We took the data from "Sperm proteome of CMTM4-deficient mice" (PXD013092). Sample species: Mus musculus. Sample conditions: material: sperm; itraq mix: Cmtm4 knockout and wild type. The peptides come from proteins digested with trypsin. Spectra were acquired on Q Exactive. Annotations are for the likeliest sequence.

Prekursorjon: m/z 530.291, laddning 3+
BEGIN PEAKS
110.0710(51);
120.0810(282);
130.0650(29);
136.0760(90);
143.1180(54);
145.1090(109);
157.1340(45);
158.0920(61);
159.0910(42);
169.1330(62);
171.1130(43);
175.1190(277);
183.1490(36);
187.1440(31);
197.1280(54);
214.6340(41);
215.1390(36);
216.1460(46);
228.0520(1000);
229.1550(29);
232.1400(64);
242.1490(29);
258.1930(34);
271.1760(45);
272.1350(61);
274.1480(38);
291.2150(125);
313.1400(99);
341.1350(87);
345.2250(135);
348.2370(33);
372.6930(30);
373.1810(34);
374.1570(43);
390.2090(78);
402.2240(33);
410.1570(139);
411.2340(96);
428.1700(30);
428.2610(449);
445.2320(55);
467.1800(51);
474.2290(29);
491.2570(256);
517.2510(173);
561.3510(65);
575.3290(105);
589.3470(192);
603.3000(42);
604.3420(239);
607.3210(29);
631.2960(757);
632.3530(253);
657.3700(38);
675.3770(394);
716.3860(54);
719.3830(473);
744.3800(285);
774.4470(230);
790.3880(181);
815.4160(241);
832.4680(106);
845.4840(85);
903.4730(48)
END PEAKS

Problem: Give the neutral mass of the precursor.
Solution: 1587.851 Da, found by subtracting 1.00728 from the m/z and multiplying the difference by 3.

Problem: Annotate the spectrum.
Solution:
175.12	y1+
390.21	y3+
491.26	y4+
604.34	y5+
675.38	y6+
774.45	y7+
845.48	y8+
216.15	b1+
402.22	b2+
517.25	b3+
631.30	b4+
744.38	b5+
815.42	b6+
158.09	y1-NH3+
272.14	y2-NH3+
373.18	y3-NH3+
474.23	y4-NH3+
657.37	y6-H2O+
603.30	a4+
716.39	a5+
242.15	internal-AVA
159.09	imm(W)
145.11	intact tag

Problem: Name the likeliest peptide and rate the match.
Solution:
* (+144.10)-AWDNIAVALTTNR | confident

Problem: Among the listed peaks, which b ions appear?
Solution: b1, b2, b3, b4, b5 and b6.

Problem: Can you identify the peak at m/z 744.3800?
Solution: That peak, m/z 744.3800, is b5+: the first 5 residues (AWDNI), charge 1+.

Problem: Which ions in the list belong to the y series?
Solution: y1, y3, y4, y5, y6, y7 and y8.

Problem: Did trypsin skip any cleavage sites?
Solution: None were missed.